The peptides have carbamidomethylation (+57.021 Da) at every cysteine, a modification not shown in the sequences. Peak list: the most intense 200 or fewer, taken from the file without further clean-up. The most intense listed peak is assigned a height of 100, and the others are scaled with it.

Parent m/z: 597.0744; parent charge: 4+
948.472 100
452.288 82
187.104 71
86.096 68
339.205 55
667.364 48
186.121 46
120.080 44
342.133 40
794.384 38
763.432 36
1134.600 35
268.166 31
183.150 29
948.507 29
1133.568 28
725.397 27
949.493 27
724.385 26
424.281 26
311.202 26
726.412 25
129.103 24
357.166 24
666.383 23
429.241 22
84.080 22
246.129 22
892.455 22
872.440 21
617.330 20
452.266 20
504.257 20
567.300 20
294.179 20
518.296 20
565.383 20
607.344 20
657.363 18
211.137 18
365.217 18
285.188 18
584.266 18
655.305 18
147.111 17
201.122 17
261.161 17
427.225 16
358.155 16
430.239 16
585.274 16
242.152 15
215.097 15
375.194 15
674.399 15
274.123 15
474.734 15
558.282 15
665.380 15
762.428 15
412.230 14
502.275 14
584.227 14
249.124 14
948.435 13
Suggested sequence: DVPIGAIICITVGKPEDIEAFK
Probability correct: 90%
Modified residues: only the fixed ones | Theoretical neutral mass: 2384.2661 Da | Precursor mass error: +1.0 ppm | Intensity explained: 41% | Protein: Dihydrolipoyllysine-residue acetyltransferase component of pyruvate dehydrogenase complex, mitochondrial (DLAT, P10515)
What each peak is:
m/z 84.08: immonium K-NH3
m/z 86.10: immonium L/I
m/z 120.08: immonium F
m/z 129.10: y1-H2O
m/z 147.11: y1
m/z 187.10: a2
m/z 268.17: internal PIG
m/z 294.18: y2
m/z 365.22: y3
m/z 452.29: internal PIGAI
m/z 474.73: y8++
m/z 558.28: y10-H2O++
m/z 567.30: y10++
m/z 607.34: y5
m/z 666.38: b7
m/z 667.36: y12++
m/z 724.39: y20+++
m/z 948.47: y8
m/z 1133.57: y10

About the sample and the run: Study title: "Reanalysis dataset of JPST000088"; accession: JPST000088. The sample derives from Homo sapiens. Raw data were re-searched with three search engines and a combined score under target-decoy FDR control. Runs are repeated analyses of the same fibroblast line, with no experimental groups. Digestion enzyme: trypsin. The instrument was TripleTOF 5600.